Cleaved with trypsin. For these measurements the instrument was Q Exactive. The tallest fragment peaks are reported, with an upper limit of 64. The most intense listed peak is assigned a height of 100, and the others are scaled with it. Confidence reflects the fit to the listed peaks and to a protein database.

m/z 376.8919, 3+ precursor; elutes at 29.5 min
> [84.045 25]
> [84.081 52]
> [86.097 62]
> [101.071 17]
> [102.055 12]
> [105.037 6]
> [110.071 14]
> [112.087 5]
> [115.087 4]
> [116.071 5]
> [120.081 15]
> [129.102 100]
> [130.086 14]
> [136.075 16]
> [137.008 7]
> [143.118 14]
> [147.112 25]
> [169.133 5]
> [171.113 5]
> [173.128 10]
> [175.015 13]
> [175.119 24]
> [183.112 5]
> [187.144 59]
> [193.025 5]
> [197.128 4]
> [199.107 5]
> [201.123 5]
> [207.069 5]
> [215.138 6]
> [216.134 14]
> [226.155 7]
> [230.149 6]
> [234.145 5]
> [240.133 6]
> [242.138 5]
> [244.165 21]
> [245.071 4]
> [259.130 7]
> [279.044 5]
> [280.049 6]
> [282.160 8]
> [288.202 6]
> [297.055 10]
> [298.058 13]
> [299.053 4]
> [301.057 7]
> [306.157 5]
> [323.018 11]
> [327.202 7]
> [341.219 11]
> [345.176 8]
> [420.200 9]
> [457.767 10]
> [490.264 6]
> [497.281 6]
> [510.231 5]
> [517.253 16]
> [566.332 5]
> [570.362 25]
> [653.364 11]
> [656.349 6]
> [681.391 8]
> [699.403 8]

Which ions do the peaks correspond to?
84.045  immonium E-H2O
84.081  immonium K-NH3
86.097  immonium L/I
102.055  immonium E
129.102  y1-H2O
130.086  y1-NH3
147.112  y1
187.144  a2
197.128  b2-H2O
215.138  b2
226.155  y2-H2O
244.165  y2
327.202  int. PTK
345.176  int. SKE
457.767  y8 2+
570.362  y5
681.391  y6-H2O
699.403  y6

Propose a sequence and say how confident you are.
TLSKEPTKPK (confident)

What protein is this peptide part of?
Neurofilament heavy polypeptide (NEFH, A0A5F7ZGF5, Macaca mulatta), residues 978 to 987 (other genes whose proteins hold it: 1).

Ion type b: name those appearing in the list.
b2.